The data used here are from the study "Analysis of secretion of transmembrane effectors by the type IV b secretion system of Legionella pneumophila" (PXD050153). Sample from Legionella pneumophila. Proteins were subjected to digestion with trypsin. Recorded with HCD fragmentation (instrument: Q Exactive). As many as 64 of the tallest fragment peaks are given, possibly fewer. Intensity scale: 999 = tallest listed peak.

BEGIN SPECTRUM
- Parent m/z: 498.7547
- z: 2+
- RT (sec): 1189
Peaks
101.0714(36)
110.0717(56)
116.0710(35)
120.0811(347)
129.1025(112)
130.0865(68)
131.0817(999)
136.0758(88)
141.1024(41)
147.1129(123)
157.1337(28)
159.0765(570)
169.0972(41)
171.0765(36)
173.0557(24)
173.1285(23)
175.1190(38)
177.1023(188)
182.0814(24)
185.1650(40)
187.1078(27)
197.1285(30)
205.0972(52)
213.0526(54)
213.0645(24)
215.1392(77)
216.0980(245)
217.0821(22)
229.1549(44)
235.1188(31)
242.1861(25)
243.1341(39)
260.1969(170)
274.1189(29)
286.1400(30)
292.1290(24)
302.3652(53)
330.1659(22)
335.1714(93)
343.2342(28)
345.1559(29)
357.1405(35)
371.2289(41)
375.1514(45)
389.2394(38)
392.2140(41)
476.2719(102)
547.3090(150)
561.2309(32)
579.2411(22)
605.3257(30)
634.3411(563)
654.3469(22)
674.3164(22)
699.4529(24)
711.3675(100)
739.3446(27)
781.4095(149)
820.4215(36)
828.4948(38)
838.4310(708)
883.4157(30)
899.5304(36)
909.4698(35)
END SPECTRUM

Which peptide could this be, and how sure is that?
1. SAGFSASELK 0.99

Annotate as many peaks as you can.
Imm-F (120.0811), y1-H2O (129.1025), y1-NH3 (130.0865), a2 (131.0817), y1 (147.1129), b2 (159.0765), internal GF-CO (177.1023), internal GF (205.0972), internal EL-CO (215.1392), b3 (216.0980), internal SE (217.0821), y2-H2O (242.1861), internal EL (243.1341), y2 (260.1969), internal GFS-H2O (274.1189), internal GFS (292.1290), internal SEL (330.1659), b4-H2O (345.1559), y3-H2O (371.2289), internal SASE (375.1514), y3 (389.2394), y4 (476.2719), y5 (547.3090), y6 (634.3411), y7 (781.4095), y8-H2O (820.4215), y8 (838.4310), y9 (909.4698)